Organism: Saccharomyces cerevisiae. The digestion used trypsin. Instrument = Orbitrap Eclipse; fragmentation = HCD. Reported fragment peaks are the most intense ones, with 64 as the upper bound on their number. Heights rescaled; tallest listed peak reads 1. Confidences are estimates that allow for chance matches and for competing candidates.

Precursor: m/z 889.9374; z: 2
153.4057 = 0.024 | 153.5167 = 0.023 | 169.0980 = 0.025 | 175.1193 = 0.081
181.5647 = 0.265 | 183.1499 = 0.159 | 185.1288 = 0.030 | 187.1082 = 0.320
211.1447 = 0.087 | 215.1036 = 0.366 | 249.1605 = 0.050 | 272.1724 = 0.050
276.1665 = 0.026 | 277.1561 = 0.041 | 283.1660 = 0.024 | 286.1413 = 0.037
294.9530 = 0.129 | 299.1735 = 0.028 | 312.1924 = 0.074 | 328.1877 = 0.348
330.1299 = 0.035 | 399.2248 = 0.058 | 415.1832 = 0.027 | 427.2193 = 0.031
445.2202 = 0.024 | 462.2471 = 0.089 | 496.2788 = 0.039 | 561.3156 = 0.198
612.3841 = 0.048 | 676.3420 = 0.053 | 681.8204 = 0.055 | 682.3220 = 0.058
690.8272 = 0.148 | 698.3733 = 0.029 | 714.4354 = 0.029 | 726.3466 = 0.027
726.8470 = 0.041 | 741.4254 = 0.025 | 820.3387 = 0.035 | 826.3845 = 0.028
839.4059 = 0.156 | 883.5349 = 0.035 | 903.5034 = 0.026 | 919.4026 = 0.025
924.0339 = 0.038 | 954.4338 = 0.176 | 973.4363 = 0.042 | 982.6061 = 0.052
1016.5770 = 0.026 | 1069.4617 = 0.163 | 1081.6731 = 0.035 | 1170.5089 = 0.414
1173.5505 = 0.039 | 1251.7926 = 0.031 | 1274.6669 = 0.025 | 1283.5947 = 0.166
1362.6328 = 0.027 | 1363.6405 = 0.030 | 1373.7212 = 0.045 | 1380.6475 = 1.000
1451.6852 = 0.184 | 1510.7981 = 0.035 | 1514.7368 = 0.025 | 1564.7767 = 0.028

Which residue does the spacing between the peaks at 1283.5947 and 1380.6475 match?
Spacing 97.0528 -> proline (P), residue mass 97.0528.

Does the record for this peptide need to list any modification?
The answer is no.

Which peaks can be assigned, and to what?
y1 at 175.1193, y2 at 276.1665, y3 at 462.2471, y4 at 561.3156, y5 at 676.3420, y6 at 839.4059, y7 at 954.4338, y8 at 1069.4617, y9 at 1170.5089, y10 at 1283.5947, y11 at 1380.6475, y11²⁺ at 690.8272, y12 at 1451.6852, y12²⁺ at 726.3466, y13 at 1564.7767, b2 at 215.1036, b3 at 328.1877, b4 at 399.2248, b5 at 496.2788, y3-NH3 at 445.2202, y11-H2O at 1362.6328, y11-H2O²⁺ at 681.8204, a2 at 187.1082, int AP at 169.0980, int PL-CO at 183.1499, int IA at 185.1288, int PL at 211.1447, int PLT at 312.1924, int PLTD at 427.2193, y11-H2O²⁺ 13C at 682.3220, y12²⁺ 13C at 726.8470, y11-H2O 13C at 1363.6405

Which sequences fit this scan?
DVIAPLTDDYDVWTR [99%]

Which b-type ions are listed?
b2, b3, b4 and b5.

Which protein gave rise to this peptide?
Inactive metallocarboxypeptidase ECM14 (ECM14, P38836), residues 48 to 62.

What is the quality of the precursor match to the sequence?
Calc. m/z 889.9334, error +4.5 ppm.